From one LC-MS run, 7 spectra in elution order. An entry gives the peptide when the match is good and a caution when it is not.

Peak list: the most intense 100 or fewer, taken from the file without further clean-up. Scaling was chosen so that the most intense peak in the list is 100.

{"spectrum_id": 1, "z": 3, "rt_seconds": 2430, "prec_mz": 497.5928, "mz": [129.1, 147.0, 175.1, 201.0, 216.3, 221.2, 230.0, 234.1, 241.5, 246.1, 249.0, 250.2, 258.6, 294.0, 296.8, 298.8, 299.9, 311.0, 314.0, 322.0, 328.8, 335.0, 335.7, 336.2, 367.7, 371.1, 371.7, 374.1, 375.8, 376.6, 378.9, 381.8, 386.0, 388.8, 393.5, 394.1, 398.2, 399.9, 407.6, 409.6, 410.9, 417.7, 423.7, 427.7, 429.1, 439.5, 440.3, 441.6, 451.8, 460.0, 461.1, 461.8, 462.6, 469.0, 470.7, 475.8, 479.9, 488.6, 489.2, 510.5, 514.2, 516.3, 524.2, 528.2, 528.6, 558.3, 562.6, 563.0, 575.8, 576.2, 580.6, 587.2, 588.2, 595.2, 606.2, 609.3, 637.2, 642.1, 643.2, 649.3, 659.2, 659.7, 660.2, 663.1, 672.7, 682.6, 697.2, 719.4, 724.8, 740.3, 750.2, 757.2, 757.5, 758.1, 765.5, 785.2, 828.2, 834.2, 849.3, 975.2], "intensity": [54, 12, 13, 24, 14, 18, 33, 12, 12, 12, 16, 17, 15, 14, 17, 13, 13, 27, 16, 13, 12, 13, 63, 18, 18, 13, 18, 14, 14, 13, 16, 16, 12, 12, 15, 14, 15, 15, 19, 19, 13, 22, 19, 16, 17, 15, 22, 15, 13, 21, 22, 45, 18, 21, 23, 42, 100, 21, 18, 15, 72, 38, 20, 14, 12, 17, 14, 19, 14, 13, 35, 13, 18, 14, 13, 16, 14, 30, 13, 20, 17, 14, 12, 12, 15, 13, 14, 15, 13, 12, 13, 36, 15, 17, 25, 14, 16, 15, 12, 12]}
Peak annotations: 147.0 (y_1 +K) | 516.3 (y_4 +QKI) | 587.2 (y_5 +A) | 367.7 (y_6^2+ +M(ox)) | 849.3 (y_7 +D) | 489.2 (y_8^2+ +Q) | 514.2 (b_4) | 642.1 (b_5 +Q) | 757.2 (b_6 +D) | 975.2 (b_8 +M(ox)A) | 129.1 (y_1-H2O) | 643.2 (b_5 13C)
Proposed peptide: DRELQDM(ox)AQKIK
Confidence in the match: probable
Mass error: +0.5 ppm | Bond coverage: 6 of 11 | Source protein: Hypothetical outer membrane protein (H16_A2046, Q0KA25) | Taxon: Cupriavidus necator | Precursor neutral mass: 1489.757 Da | Stretches of unproven order: D1-L4, Q9-I11

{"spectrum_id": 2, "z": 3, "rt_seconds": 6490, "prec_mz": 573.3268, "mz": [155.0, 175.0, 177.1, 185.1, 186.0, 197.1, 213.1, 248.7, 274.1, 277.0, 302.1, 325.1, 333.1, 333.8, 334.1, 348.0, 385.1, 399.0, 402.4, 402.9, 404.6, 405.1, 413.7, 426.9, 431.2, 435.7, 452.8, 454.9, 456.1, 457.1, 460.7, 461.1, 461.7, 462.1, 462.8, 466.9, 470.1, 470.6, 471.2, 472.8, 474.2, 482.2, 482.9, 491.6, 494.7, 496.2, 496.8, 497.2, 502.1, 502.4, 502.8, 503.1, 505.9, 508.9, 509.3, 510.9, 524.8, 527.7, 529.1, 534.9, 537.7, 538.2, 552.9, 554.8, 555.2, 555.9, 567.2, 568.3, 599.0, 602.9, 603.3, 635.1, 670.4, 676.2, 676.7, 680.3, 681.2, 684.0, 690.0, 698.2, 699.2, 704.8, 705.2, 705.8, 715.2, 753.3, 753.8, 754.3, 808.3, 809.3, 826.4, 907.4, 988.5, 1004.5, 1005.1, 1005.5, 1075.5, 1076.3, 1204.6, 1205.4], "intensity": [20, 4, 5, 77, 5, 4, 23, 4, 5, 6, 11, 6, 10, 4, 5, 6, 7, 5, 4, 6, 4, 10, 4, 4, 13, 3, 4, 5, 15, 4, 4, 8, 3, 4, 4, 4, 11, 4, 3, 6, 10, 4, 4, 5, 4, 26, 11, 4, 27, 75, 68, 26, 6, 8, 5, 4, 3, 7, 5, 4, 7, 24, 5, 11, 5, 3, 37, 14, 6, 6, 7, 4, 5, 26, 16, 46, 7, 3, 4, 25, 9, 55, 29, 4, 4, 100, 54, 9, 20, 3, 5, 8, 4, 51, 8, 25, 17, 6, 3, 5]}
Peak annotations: 175.0 (y_1 +R) | 333.1 (y_3 +SA) | 496.2 (y_4 +Y) | 567.2 (y_5 +A) | 680.3 (y_6 +L) | 808.3 (y_7 +K) | 405.1 (y_7^2+) | 907.4 (y_8 +V) | 1004.5 (y_9 +P) | 502.8 (y_9^2+) | 1075.5 (y_10 +A) | 538.2 (y_10^2+) | 676.2 (y_12^2+ +FE) | 704.8 (y_13^2+ +G) | 753.3 (y_14^2+ +P) | 213.1 (b_2 +LV) | 456.1 (b_9^2+) | 185.1 (a_2) | 568.3 (y_5 13C) | 681.2 (y_6 13C) | 809.3 (y_7 13C) | 1076.3 (y_10 13C)
Proposed peptide: LVPGFEAPVKLAYSAR
Confidence in the match: secure
Mass error: +1.3 ppm | Bond coverage: 12 of 15 | Source protein: Glutamine synthetase (glnA1, Q0K990) | Taxon: Cupriavidus necator | Precursor neutral mass: 1716.959 Da | Stretches of unproven order: L1-V2, F5-E6, S14-A15

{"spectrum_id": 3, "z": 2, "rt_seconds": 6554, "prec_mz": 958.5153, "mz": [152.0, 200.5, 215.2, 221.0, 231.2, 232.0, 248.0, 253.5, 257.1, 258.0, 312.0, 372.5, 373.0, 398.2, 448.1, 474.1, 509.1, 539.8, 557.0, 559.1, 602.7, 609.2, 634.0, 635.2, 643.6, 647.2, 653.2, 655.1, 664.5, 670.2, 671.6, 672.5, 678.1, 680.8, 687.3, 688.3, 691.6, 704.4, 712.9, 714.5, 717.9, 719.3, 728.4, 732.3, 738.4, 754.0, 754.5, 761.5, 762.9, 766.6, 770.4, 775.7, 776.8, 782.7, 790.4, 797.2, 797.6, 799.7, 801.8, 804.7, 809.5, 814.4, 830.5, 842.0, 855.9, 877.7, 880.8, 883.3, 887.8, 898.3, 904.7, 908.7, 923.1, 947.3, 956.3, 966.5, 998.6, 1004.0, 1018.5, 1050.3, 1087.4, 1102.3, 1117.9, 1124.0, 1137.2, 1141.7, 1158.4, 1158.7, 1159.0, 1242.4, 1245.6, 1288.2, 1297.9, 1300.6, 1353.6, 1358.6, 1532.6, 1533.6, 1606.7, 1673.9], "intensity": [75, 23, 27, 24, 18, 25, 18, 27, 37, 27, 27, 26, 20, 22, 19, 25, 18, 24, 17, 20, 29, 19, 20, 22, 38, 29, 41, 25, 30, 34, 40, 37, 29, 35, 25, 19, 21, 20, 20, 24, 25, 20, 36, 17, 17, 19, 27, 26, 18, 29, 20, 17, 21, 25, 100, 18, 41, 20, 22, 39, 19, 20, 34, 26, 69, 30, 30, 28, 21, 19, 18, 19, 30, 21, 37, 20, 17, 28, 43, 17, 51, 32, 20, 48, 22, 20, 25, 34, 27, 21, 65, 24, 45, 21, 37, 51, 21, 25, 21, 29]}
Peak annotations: 1087.4 (y_11) | 1158.7 (y_12 +A) | 1245.6 (y_13 +S) | 1358.6 (y_14 +L) | 474.1 (y_4-H2O) | 814.4 (y_8-H2O) | 653.2 (b_6-H2O)
Proposed peptide: TSQQLLSAGTPGGILYGPR
Confidence in the match: favoured
Precursor neutral mass: 1915.016 Da

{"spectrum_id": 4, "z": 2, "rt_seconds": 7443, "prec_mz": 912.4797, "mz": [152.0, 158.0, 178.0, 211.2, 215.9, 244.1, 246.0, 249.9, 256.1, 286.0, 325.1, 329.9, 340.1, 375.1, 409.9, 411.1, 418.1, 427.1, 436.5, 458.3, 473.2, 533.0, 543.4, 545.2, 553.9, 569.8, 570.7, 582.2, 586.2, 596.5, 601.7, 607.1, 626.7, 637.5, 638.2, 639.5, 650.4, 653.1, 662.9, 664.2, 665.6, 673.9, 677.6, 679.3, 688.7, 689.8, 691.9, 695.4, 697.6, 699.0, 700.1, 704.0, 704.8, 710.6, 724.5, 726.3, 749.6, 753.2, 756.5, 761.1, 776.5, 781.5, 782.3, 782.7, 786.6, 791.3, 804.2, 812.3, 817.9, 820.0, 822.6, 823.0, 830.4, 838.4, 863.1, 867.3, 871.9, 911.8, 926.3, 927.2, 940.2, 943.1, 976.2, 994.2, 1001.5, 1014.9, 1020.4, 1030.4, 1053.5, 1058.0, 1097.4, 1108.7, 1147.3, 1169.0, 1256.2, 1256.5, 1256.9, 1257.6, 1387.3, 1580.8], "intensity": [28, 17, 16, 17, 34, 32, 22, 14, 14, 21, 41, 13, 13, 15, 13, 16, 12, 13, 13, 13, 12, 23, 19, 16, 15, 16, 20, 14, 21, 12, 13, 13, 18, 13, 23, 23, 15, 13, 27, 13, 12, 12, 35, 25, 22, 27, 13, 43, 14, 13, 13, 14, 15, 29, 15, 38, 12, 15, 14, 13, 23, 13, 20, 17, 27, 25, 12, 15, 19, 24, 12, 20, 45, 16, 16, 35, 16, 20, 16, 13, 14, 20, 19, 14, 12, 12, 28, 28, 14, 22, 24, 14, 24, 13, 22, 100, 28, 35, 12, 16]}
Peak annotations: 545.2 (y_5) | 830.4 (y_8 +GID) | 1030.4 (y_10 +SL) | 1256.5 (y_12 +PE) | 1580.8 (y_15 +PLN) | 244.1 (b_2 +NE) | 256.1 (y_2-H2O) | 776.5 (b_7-H2O) | 215.9 (a_2)
Proposed peptide: NEPLNPESLGIDTLGVR
Confidence in the match: probable
Mass error: +1.3 ppm | Bond coverage: 5 of 16 | Source protein: O-succinylhomoserine sulfhydrylase (metB, Q0K8I3) | Taxon: Cupriavidus necator | Precursor neutral mass: 1822.945 Da | Stretches of unproven order: N1-E2, P3-N5, P6-E7, S8-L9, G10-D12, T13-R17

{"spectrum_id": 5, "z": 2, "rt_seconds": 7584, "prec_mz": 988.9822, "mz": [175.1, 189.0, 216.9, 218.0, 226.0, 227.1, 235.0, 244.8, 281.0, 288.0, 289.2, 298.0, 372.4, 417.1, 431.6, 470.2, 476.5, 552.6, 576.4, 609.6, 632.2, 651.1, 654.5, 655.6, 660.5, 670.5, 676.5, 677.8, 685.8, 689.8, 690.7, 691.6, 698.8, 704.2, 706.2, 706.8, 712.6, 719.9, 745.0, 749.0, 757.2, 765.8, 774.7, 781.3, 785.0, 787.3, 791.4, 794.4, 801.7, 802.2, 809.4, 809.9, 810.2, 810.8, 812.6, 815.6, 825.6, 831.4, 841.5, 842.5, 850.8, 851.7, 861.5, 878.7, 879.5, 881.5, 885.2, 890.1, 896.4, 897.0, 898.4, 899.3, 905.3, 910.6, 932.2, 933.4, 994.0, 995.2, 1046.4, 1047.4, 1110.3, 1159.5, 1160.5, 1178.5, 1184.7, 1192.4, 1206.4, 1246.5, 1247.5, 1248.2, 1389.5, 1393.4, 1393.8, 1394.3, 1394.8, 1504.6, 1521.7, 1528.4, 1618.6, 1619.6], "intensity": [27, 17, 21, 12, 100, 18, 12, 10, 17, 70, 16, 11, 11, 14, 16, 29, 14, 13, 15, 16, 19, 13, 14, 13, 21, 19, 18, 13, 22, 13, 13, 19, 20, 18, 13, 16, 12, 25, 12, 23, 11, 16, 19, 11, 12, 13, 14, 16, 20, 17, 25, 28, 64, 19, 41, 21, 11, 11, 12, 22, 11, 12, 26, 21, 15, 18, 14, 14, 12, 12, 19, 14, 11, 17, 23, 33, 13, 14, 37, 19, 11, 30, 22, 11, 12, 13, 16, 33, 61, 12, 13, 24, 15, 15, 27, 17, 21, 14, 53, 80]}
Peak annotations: 175.1 (y_1 +R) | 417.1 (y_3 +LE) | 704.2 (y_6 +DAT) | 932.2 (y_8 +DI) | 1046.4 (y_9 +N) | 1159.5 (y_10 +L) | 1246.5 (y_11 +S) | 1393.4 (y_12 +F) | 1521.7 (y_13 +Q) | 1618.6 (y_14 +P) | 810.2 (y_14^2+) | 216.9 (b_2 +SE) | 288.0 (b_3 +A) | 1504.6 (y_13-NH3) | 189.0 (a_2) | 1047.4 (y_9 13C)
Proposed peptide: SEAAPQFSLNDIDATLER
Confidence in the match: secure
Mass error: +0.6 ppm | Bond coverage: 12 of 17 | Source protein: PaaI family thioesterase (H16_A3722, Q0K5E3) | Taxon: Cupriavidus necator | Precursor neutral mass: 1975.950 Da | Stretches of unproven order: S1-E2, D11-I12, D13-T15, L16-E17

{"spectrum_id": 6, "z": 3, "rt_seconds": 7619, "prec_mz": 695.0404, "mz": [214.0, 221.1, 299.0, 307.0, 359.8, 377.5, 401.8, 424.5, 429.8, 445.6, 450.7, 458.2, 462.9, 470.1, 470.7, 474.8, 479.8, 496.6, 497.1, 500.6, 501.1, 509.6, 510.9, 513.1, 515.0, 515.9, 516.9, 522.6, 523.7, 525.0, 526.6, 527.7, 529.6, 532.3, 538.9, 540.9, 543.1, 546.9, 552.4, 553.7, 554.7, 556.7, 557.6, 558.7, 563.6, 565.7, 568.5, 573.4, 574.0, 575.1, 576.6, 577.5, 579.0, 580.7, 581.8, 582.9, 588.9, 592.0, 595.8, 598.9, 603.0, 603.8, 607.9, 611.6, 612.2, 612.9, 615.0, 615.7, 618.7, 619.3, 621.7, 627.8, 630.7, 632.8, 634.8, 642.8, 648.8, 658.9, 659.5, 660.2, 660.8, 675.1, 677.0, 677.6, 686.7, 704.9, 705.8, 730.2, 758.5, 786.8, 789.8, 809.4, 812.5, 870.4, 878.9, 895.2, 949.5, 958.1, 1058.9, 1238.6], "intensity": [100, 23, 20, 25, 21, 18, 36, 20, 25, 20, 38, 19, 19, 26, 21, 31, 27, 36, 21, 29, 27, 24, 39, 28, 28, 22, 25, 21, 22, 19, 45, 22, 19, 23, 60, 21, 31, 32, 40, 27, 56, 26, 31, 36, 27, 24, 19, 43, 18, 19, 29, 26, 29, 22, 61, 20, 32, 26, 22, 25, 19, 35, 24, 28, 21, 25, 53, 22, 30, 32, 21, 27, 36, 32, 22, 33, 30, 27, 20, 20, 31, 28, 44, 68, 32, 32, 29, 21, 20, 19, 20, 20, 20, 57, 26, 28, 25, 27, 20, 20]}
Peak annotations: 949.5 (y_8) | 619.3 (y_11^2+ +ATD) | 704.9 (y_13^2+ +AT) | 878.9 (y_16^2+ +QGY) | 214.0 (b_3 +AAA) | 558.7 (b_12-H2O^2+)
Proposed peptide: AAALQGYATATDLADYLVKK
Confidence in the match: probable
Mass error: -0.2 ppm | Bond coverage: 5 of 19 | Source protein: Argininosuccinate lyase (argH, Q0K7M0) | Taxon: Cupriavidus necator | Precursor neutral mass: 2082.099 Da | Stretches of unproven order: Q5-Y7, A8-T9, A10-D12, L13-K20

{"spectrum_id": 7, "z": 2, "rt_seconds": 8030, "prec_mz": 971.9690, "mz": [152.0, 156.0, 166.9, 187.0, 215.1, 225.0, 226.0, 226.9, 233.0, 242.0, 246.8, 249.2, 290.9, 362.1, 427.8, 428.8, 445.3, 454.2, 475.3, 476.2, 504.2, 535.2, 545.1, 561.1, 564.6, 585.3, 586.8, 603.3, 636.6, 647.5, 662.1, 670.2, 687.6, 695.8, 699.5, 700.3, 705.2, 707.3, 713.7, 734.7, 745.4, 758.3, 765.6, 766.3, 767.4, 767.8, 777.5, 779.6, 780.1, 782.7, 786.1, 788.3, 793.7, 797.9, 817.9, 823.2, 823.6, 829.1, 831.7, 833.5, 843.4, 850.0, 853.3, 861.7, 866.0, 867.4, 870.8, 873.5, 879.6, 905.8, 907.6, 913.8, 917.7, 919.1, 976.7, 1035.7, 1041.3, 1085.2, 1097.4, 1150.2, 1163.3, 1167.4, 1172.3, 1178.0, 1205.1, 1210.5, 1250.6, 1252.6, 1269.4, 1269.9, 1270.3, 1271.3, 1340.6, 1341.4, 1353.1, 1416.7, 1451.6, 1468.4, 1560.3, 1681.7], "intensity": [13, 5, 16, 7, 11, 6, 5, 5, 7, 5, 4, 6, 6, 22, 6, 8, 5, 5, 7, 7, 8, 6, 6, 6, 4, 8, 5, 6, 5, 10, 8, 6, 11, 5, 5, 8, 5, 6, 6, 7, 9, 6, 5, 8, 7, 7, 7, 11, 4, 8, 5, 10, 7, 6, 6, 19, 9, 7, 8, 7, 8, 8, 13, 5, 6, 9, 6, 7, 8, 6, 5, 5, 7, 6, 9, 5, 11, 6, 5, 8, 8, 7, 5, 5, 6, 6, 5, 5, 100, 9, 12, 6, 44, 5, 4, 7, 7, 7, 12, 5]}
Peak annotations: 504.2 (y_6) | 766.3 (y_8 +FD) | 823.2 (y_9 +G) | 586.8 (y_12^2+ +SFD) | 1269.4 (y_13 +P) | 1340.6 (y_14 +A) | 215.1 (b_2 +TL) | 362.1 (b_3 +F) | 475.3 (b_4 +L) | 603.3 (b_5 +Q) | 1681.7 (b_17) | 1252.6 (y_13-NH3) | 1451.6 (y_15-NH3) | 585.3 (b_5-H2O) | 187.0 (a_2) | 1341.4 (y_14 13C)
Proposed peptide: TLFLQAPSFDGFDGGAGSR
Confidence in the match: secure
Mass error: +0.7 ppm | Bond coverage: 10 of 18 | Source protein: Hopanoid biosynthesis associated radical SAM protein HpnJ (hpnJ, Q0JZ70) | Taxon: Cupriavidus necator | Precursor neutral mass: 1941.923 Da | Stretches of unproven order: T1-L2, S8-D10, F12-D13, G14-G17, S18-R19

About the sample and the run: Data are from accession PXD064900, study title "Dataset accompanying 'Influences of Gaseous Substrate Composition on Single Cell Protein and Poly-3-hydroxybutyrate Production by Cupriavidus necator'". Derived from Cupriavidus necator H16. Cell lysis and trypsin digestion by pressure cycling; nanoLC 240 min on Ultimate 3000 with Orbitrap Fusion Lumos, data-dependent OT-IT acquisition; label-free quantification in Proteome Discoverer. Sample conditions: strain: H16 (ATCC 17699); material: cell pellet; medium: defined minimal medium DSM 55 modified. The digest was prepared with trypsin. Mass spectrometer: Orbitrap Fusion Lumos. MS2 resolution: low (0.5 m/z tolerance).